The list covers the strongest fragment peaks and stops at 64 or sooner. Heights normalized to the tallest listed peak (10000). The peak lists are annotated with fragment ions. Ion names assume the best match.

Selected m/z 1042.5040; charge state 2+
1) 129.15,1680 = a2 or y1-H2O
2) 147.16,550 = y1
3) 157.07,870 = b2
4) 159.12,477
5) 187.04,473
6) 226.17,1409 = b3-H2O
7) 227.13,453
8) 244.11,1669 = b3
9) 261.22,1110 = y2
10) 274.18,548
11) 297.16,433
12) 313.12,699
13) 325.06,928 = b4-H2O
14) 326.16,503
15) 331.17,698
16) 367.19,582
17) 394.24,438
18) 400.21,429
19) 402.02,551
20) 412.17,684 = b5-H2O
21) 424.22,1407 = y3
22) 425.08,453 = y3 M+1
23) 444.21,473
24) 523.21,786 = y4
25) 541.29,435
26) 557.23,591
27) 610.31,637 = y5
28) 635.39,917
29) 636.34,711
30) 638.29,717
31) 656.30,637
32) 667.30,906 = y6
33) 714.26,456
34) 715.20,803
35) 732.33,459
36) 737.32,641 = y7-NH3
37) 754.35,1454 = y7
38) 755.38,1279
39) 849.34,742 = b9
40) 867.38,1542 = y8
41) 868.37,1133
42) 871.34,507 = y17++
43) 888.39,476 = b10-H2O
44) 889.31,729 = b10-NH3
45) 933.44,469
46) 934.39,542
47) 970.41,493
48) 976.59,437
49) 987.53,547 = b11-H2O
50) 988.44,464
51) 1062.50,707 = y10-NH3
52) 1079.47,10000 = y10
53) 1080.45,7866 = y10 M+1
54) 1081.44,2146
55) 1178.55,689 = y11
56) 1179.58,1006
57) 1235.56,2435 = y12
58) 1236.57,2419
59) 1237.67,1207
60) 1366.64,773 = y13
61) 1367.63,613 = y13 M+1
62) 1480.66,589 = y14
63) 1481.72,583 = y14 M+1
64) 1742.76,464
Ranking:
1. GVSVSSSNMGVPDISGSVYNK (confidence 99%)
Modifications: none; Formula: C87H142N24O33S; Monoisotopic mass: 2082.9892 Da; Mass error: +2.0 ppm; Source protein: Ubiquitin-associated protein 2 isoform X1 (ubap2.S, A0A8J0U316); Location: 1080-1100; Taxon: Xenopus laevis; Measured neutral mass: 2082.993 Da

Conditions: The analysed material came from Xenopus laevis. Streptavidin beads carrying biotinylated H3.3 tail peptides incubated with interphase or mitotic egg extracts, washed, on-bead trypsin/LysC digestion, C18 StageTip desalting; RSLCnano nanoLC coupled to an Orbitrap Fusion Tribrid; Sequest HF search (Proteome Discoverer). Sample details: material: egg extract; extract: biotinylated H3.3 N-terminal tail peptide pull-down, streptavidin beads. The enzyme used for digestion was trypsin. Which fragmentation method? HCD. Fragment tolerance: 0.5 m/z.